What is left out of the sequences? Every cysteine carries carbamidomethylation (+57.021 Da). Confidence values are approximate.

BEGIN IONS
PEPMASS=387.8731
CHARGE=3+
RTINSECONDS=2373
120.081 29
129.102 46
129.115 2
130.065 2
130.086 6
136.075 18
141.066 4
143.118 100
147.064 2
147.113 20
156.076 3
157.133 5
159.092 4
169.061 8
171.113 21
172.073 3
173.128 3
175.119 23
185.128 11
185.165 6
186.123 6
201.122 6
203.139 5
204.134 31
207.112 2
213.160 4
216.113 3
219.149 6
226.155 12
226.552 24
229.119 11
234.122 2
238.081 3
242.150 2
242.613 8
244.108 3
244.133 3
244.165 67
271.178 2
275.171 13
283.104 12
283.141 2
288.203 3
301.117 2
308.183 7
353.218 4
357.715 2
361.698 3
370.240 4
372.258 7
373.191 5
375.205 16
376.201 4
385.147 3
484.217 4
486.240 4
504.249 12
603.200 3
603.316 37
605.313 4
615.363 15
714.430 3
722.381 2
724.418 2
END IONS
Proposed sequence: EGNFVGWKPK
Conf.: 99%
Modified residues: none
Chemical formula: C55H80N14O14
Monoisotopic mass: 1160.5978 Da
Mass error: -0.3 ppm
Matched intensity: 35%
Protein: D-glycerate dehydrogenase (CBS1_09750, A0AAE6CEJ9)
Residues: 132-141
Protein's organism: Fervidobacterium changbaicum
Peak assignments:
ion	m/z
y(2)	244.165
y(1)-H2O	129.102
imm(F)	120.081
y(1)	147.113
y(5)	615.363
b(3)-H2O	283.104
y(2)-H2O	226.155
b(2)-H2O	169.061
y(5)^2+	308.183
y(3)	372.258
y(1)-NH3	130.086
imm(W)	159.092
y(6)	714.430
y(6)^2+	357.715
b(3)	301.117

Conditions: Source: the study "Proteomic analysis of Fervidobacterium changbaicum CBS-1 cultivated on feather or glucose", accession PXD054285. The biological source of the sample is Fervidobacterium changbaicum. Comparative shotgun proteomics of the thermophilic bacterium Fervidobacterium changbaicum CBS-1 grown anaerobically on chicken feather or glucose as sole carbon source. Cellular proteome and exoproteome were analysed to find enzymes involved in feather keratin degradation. The protease used was trypsin. The instrument was Orbitrap Exploris 480.